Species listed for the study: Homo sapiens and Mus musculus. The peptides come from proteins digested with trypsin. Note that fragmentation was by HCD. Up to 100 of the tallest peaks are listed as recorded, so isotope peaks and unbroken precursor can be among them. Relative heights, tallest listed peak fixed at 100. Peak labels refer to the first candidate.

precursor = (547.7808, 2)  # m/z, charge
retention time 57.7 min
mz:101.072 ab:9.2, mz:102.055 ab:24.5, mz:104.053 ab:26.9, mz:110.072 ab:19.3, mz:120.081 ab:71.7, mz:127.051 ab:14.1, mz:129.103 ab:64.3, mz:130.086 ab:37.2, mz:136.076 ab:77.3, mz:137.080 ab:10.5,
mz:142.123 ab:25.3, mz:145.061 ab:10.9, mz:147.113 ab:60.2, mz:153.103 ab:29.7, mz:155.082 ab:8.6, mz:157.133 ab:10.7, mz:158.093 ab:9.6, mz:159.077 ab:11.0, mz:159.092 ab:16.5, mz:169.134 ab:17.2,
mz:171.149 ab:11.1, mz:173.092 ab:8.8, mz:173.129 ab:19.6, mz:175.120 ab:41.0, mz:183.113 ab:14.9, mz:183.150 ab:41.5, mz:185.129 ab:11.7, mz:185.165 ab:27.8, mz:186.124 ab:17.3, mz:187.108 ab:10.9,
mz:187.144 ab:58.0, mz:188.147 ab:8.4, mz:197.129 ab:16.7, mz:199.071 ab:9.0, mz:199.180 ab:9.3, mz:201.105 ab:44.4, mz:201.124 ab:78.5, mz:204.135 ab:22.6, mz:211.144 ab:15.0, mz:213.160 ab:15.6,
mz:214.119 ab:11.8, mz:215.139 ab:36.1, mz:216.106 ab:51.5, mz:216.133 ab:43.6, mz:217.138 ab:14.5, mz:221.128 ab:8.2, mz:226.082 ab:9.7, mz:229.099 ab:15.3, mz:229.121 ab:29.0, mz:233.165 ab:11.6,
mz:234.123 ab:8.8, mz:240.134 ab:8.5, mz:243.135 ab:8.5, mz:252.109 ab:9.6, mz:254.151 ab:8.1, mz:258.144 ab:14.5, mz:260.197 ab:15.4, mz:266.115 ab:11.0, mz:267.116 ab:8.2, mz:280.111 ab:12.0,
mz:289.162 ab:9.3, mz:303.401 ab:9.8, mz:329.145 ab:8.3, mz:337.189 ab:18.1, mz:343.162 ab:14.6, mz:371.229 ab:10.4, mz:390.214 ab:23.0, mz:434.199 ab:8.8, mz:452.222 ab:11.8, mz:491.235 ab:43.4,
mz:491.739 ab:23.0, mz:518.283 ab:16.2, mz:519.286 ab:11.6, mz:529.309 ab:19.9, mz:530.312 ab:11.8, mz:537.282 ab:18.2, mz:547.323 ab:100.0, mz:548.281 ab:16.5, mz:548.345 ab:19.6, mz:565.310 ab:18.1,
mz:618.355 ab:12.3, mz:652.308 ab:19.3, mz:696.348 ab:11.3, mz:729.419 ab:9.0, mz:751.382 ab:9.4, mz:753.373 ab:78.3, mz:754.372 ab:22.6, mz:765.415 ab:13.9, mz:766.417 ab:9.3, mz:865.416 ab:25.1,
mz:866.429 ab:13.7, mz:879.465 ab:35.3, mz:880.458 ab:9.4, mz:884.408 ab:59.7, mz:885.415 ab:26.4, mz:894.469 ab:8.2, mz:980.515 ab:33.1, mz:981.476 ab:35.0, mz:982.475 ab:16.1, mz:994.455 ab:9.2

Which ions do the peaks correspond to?
- y_1 +R, 175.120
- y_2 +N, 289.162
- y_3 +Y, 452.222
- y_4 +L, 565.310
- y_5 +M, 696.348
- y_6 +G, 753.373
- y_7 +M, 884.408
- y_8 +P, 981.476
- y_8^2, 491.235
- b_2 +IP, 211.144
- y_1-NH3, 158.093
- y_7-NH3^2, 434.199
- a_2, 183.150
- imm. M, 104.053
- imm. Y, 136.076
- imm. Y iso1, 137.080
- y_8^2 iso1, 491.739
- y_6 iso1, 754.372
- y_7 iso1, 885.415
- y_8 iso1, 982.475

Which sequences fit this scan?
1. IPMGMLYNR (prob. 99%)

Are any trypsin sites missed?
There are none.

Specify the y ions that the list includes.
y1, y2, y3, y4, y5, y6, y7 and y8.